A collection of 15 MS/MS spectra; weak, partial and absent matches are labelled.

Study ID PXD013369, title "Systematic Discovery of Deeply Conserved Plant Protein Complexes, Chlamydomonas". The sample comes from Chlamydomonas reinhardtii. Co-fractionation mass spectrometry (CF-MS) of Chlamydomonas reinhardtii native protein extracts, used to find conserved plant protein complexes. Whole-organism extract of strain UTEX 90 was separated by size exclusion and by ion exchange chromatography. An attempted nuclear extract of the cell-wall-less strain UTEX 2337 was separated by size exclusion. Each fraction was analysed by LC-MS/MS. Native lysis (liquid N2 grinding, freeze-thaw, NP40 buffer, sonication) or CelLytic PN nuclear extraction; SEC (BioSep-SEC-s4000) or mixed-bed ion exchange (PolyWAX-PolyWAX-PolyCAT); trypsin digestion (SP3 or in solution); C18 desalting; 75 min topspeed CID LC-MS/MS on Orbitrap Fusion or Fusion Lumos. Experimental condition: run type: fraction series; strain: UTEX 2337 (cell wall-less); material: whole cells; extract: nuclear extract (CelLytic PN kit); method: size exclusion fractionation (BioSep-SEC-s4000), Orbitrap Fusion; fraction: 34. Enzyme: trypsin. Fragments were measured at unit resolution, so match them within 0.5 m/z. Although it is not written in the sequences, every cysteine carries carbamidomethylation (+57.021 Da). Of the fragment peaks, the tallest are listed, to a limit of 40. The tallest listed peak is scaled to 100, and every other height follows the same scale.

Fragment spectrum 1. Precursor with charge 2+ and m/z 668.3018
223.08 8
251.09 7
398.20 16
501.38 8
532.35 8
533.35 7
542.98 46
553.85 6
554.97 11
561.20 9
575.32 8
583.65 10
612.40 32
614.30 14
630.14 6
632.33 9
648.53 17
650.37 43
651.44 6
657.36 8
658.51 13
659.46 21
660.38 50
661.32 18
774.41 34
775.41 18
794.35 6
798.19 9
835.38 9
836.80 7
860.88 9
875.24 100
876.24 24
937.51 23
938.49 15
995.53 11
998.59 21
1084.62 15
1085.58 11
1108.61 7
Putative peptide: SYFYNPTTGER at M+1
Estimated confidence: 85%
Lower-ranked matches: none found
Formula: C60H83N15O20 | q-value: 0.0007 | Source protein: Polyglutamine-binding protein 1 (CHLRE_12g527600v5, A0A2K3D4K7) | Protein positions: 337-347
Fragment annotation: 223.08 a(2), 251.09 b(2), 398.20 b(3), 542.98 y(9)(2+), 561.20 b(4), 657.36 b(5)-18, 660.38 y(6), 661.32 y(6)+i, 774.41 y(7), 775.41 y(7)+i, 937.51 y(8), 938.49 y(8)+i, 1084.62 y(9), 1085.58 y(9)+i

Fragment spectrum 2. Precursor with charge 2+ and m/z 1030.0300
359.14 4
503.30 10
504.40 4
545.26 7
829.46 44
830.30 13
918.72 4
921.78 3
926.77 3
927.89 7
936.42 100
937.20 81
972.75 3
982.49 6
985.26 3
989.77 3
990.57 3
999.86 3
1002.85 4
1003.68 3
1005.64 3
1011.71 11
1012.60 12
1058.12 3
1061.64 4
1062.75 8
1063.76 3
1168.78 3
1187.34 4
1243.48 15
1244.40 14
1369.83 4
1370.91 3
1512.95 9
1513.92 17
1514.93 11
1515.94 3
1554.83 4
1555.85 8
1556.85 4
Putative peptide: ADSRDPSVAAVVASLDASLGR at M+2
Estimated confidence: 55%
Lower-ranked matches: none found
Fragment annotation: 503.30 y(5), 504.40 y(5)+i, 545.26 b(5), 936.42 y(19)(2+), 1168.78 b(12), 1512.95 y(16), 1554.83 b(16)

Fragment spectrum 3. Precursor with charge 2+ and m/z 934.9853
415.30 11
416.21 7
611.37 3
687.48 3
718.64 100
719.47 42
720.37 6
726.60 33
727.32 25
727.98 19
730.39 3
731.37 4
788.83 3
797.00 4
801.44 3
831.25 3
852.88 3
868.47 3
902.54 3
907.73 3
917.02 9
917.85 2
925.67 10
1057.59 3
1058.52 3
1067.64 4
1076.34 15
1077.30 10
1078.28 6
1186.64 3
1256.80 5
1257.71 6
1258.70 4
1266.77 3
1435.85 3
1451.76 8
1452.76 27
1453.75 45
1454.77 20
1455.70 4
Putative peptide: RSGPGGGGGGAQAGLGAGTARR at M+1
Estimated confidence: 25%
Lower-ranked matches: TVLPTVAQGAQAQQQAQQ at M+2 10%; TVLPTVAQ[Deamidated]GAQAQQQAQQ at M+1 10%
Fragment annotation (best match): 727.32 y(18)-18(2+) or y(18)-17(2+), 801.44 y(8), 925.67 prec-18(2+), 1057.59 y(11), 1067.64 b(14), 1452.76 y(18)-18, 1453.75 y(18)-17, 1454.77 y(18)-17+i

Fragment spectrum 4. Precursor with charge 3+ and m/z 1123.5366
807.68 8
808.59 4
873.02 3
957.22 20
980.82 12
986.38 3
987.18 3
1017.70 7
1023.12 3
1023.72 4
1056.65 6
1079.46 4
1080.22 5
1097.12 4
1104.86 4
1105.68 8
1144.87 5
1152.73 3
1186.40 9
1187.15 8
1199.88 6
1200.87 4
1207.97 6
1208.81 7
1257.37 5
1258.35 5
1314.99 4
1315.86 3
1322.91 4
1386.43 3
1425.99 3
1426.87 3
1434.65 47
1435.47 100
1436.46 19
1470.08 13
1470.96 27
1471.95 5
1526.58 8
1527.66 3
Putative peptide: EAVQAPQEVQEWDIEPFVTQ[Deamidated]MGEALDHLR at M+2
Estimated confidence: 45%
Lower-ranked matches: EAVQAPQEVQEWDIEPFVTQMGEALDHLR at M+3 30%
A deamidated peptide is hard to tell from a heavier isotope of the unmodified one.
Fragment annotation (best match): 807.68 y(14)(2+), 957.22 y(24)(3+), 980.82 y(25)(3+), 986.38 y(17)(2+), 1079.46 y(18)(2+), 1386.43 y(23)(2+), 1434.65 y(24)(2+), 1470.08 y(25)(2+)

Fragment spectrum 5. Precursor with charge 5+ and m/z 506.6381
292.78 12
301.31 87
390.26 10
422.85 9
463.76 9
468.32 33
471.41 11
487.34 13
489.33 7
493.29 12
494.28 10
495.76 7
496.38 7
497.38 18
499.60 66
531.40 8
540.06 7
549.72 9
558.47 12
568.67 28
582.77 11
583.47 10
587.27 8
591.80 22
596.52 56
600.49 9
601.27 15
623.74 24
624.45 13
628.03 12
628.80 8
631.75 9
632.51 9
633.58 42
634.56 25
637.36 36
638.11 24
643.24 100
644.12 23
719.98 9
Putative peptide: KEICKPGGGSTFTCHEHPNTNR at M+2
Estimated confidence: 75%
Lower-ranked matches: none found
Fragment annotation: 301.31 y(5)(2+), 390.26 y(3), 531.40 b(4), 558.47 b(11)(2+), 601.27 y(5), 631.75 b(12)(2+), 633.58 y(10)(2+), 643.24 b(17)(3+)

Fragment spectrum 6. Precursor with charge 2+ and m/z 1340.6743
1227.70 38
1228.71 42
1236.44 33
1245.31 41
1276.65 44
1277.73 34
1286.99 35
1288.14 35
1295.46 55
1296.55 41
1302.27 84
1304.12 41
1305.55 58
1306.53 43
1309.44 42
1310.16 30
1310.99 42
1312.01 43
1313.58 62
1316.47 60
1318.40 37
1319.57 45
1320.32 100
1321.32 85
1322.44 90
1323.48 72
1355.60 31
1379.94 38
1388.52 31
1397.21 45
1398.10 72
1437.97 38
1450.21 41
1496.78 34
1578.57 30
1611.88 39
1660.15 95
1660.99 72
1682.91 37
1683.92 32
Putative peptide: ELLVEQLTAADGVLTSSMLEDAFAR at M+1
Estimated confidence: 60%
Lower-ranked matches: RVSEPAWTAANAAANAAGPVGSVGRGSR 10%
The evidence is split between these peptides.
Fragment annotation (best match): 1227.70 y(11), 1496.78 y(14), 1611.88 y(15), 1682.91 y(16), 1683.92 y(16)+i

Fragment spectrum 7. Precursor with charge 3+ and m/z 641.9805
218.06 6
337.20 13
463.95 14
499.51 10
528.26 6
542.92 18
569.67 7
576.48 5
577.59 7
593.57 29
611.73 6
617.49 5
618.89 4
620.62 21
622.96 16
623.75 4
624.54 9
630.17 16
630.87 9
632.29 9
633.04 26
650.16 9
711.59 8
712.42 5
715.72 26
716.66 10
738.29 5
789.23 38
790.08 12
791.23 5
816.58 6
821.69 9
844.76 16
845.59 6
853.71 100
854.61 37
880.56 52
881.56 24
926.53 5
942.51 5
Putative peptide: GCEM[Oxidation]MLTSAPIKAEAGLK at M+1
Estimated confidence: 80%
Lower-ranked matches: GCEMM[Oxidation]LTSAPIKAEAGLK at M+1 20%
The fragments leave the site open.
Source protein: Uncharacterized protein (CHLRE_16g695050v5, A0A2K3CS97) | Protein positions: 159-176
Fragment annotation (best match): 218.06 b(2), 463.95 y(9)(2+), 499.51 y(10)(2+) or b(9)(2+), 542.92 y(11)(2+), 593.57 y(12)(2+), 622.96 y(17)(3+), 650.16 y(13)(2+), 715.72 y(14)(2+), 738.29 b(6), 789.23 y(15)(2+), 853.71 y(16)(2+)

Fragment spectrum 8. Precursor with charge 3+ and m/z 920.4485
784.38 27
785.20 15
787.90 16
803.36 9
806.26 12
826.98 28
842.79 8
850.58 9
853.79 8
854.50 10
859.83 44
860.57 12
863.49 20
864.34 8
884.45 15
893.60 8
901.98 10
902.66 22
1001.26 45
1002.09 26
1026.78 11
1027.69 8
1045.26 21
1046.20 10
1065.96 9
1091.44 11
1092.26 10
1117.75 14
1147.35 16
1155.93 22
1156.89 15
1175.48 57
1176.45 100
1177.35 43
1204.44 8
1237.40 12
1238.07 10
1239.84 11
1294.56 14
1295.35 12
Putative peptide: GLNYEEWVEGLKHKN[Deamidated]QWHVEVY at M+1
Estimated confidence: 40%
Lower-ranked matches: GLNYEEWVEGLKHKNQWHVEVY at M+2 25%; GLNYEEWVEGLKHKNQ[Deamidated]WHVEVY at M+1 10%
A deamidated peptide is hard to tell from a heavier isotope of the unmodified one.
Fragment annotation (best match): 842.79 b(14)(2+), 853.79 b(21)-18(3+), 859.83 b(21)(3+), 884.45 y(14)(2+), 1091.44 y(17)(2+), 1155.93 y(18)(2+), 1175.48 b(19)(2+), 1239.84 b(20)(2+), 1294.56 y(20)(2+)

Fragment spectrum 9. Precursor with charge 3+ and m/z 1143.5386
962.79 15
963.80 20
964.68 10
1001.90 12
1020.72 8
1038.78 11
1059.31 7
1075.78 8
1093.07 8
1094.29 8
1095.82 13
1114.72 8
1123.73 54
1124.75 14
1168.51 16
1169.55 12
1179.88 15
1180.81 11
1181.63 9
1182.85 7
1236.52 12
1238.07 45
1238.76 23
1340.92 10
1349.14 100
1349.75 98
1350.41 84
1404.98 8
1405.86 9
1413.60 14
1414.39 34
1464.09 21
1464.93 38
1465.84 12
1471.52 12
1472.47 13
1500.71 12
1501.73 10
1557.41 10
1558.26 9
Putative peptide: LAEWTEPQLLGADWGLSGEQ[Deamidated]MAALAAMEDGHK at M+2
Estimated confidence: 85%
Lower-ranked matches: LAEWTEPQLLGADWGLSGEQMAALAAMEDGHK at M+3 5%
A deamidated peptide is hard to tell from a heavier isotope of the unmodified one.
Formula: C150H228N38O50S2 | Source protein: NADP-dependent oxidoreductase domain-containing protein (CHLRE_03g201327v5, A0A2K3DZK4) | Protein positions: 262-293
Fragment annotation (best match): 1001.90 y(19)(2+), 1038.78 y(29)(3+), 1059.31 y(20)(2+), 1123.73 y(22)(2+), 1236.52 y(24)(2+), 1238.76 b(11), 1349.14 y(26)(2+), 1413.60 y(27)(2+), 1464.09 y(28)(2+), 1557.41 y(29)(2+)

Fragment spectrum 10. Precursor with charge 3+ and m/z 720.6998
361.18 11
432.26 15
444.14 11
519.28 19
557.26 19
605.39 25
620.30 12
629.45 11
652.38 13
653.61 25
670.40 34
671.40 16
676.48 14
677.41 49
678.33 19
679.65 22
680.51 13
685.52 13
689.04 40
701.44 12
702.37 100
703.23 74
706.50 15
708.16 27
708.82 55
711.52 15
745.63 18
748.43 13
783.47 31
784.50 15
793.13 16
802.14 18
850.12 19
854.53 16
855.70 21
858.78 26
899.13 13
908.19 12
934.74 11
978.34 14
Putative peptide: DASAVLLLAELDEAAGTSAWR at M+1
Estimated confidence: 99%
Lower-ranked matches: none found
Formula: C94H151N25O33 | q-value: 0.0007 | Source protein: DUF7912 domain-containing protein (CHLRE_06g290150v5, A0A2K3DQ84) | Protein positions: 283-303
Fragment annotation: 361.18 y(2), 432.26 y(3), 444.14 b(5), 519.28 y(4), 557.26 b(6), 620.30 y(5), 652.38 b(7)-18, 653.61 y(12)(2+), 670.40 b(7), 671.40 b(7)+i, 677.41 y(6), 678.33 y(6)+i, 689.04 y(13)(2+), 706.50 b(14)(2+), 745.63 y(14)(2+), 748.43 y(7), 783.47 b(8), 784.50 b(8)+i, 802.14 y(15)(2+), 854.53 b(9), 855.70 b(18)-18(2+), 858.78 y(16)(2+), 908.19 y(17)(2+)

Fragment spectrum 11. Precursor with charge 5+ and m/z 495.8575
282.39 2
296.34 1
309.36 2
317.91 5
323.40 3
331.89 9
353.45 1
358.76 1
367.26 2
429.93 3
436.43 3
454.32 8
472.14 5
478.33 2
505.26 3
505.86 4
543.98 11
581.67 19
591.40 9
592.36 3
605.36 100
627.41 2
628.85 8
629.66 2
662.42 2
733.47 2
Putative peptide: LHLNLAAIDPNLHCPHVGPSGGGK at M+1
Estimated confidence: 90%
Lower-ranked matches: none found
Formula: C108H172N34O31S | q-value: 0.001 | Source protein: Uncharacterized protein (CHLRE_02g143367v5, A0A2K3E4J9) | Protein positions: 189-212
Fragment annotation: 331.89 b(6)(2+), 478.33 b(4), 543.98 y(16)(3+), 581.67 y(17)(3+), 591.40 b(5), 592.36 b(5)+i, 605.36 y(18)(3+), 662.42 b(6), 733.47 b(7)

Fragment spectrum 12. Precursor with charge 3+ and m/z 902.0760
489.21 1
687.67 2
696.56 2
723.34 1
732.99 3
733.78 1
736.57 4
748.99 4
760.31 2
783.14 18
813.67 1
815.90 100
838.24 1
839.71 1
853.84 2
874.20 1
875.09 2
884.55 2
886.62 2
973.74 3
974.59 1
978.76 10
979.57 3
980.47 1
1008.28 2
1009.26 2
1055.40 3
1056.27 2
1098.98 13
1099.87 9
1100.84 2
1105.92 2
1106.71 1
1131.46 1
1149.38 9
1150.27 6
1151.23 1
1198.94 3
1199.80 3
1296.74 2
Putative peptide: M[Oxidation]CVSTYQAASGAGAAAMEELRQQTR at M+1
Estimated confidence: 85%
Lower-ranked matches: none found
Formula: C108H179N35O40S3 | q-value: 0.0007 | Source protein: aspartate-semialdehyde dehydrogenase (CHLRE_09g389689v5, A8J173) | Protein positions: 185-209
Fragment annotation: 973.74 y(19)(2+), 1055.40 y(20)(2+), 1105.92 y(21)(2+), 1149.38 y(22)(2+), 1198.94 y(23)(2+)

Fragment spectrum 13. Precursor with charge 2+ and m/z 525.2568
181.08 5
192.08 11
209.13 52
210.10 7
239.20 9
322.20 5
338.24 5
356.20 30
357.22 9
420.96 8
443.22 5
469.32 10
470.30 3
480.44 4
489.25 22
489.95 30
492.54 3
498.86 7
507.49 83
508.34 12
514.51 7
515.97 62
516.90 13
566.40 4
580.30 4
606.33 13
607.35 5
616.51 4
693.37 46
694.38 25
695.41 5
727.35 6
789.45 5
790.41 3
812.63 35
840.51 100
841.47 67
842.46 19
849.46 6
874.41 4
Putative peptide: AHFSHFFR at M+1
Estimated confidence: 99%
Lower-ranked matches: none found
Formula: C51H65N15O10 | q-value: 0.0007 | Source protein: Uncharacterized protein (CHLRE_07g322800v5, A0A2K3DJ58) | Protein positions: 219-226
Fragment annotation: 181.08 a(2), 192.08 b(2)-17, 209.13 b(2), 322.20 y(2), 356.20 b(3), 357.22 b(3)+i, 420.96 y(6)(2+), 443.22 b(4), 469.32 y(3), 470.30 y(3)+i, 489.25 y(7)(2+), 515.97 prec-18(2+), 580.30 b(5), 606.33 y(4), 607.35 y(4)+i, 693.37 y(5), 694.38 y(5)+i, 727.35 b(6), 840.51 y(6), 841.47 y(6)+i, 874.41 b(7)

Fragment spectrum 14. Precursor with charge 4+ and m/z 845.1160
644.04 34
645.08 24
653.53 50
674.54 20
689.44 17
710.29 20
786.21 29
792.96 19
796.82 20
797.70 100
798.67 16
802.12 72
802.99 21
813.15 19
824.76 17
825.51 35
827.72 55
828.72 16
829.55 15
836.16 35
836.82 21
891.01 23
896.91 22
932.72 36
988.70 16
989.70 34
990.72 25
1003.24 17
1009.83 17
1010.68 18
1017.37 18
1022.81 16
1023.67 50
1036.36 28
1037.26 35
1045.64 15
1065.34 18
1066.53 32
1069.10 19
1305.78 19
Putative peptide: ATHTGDHWDHSLNGENWEGKDGAGNPWVCK at M+2
Estimated confidence: 45%
Lower-ranked matches: ATHTGDHWDHSLN[Deamidated]GENWEGKDGAGNPWVCK at M+1 20%; ATHTGDHWDHSLNGENWEGKDGAGN[Deamidated]PWVCK at M+1 10%; ATHTGDHWDHSLNGEN[Deamidated]WEGKDGAGNPWVCK at M+1 5%
A deamidated peptide is hard to tell from a heavier isotope of the unmodified one.
Fragment annotation (best match): 689.44 y(5), 796.82 b(21)(3+), 988.70 y(9), 1009.83 y(18)(2+)

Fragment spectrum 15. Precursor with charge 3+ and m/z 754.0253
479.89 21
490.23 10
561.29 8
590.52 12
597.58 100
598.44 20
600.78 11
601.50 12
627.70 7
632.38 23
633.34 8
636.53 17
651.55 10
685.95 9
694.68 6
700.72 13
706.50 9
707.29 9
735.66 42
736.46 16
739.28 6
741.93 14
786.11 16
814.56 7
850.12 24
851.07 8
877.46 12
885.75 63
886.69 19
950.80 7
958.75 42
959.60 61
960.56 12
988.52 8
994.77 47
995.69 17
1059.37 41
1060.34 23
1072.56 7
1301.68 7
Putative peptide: AAEAFAQAEVAKNPNDPEMQK at M+1
Estimated confidence: 95%
Lower-ranked matches: none found
Formula: C96H151N27O34S | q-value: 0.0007 | Source protein: Peptidase M11 gametolysin domain-containing protein (CHLRE_09g393700v5, A8IZV1) | Protein positions: 327-347
Fragment annotation: 479.89 y(8)(2+), 490.23 b(5), 561.29 b(6), 600.78 y(10)(2+), 632.38 y(5), 633.34 y(5)+i, 636.53 y(11)(2+), 651.55 b(13)(2+), 685.95 y(12)(2+), 706.50 y(19)(3+), 786.11 y(14)(2+), 814.56 b(16)(2+), 850.12 y(15)(2+), 885.75 y(16)(2+), 958.75 y(17)(2+) or y(8), 988.52 b(10), 994.77 y(18)(2+), 1059.37 y(19)(2+) or b(11), 1072.56 y(9), 1301.68 b(13)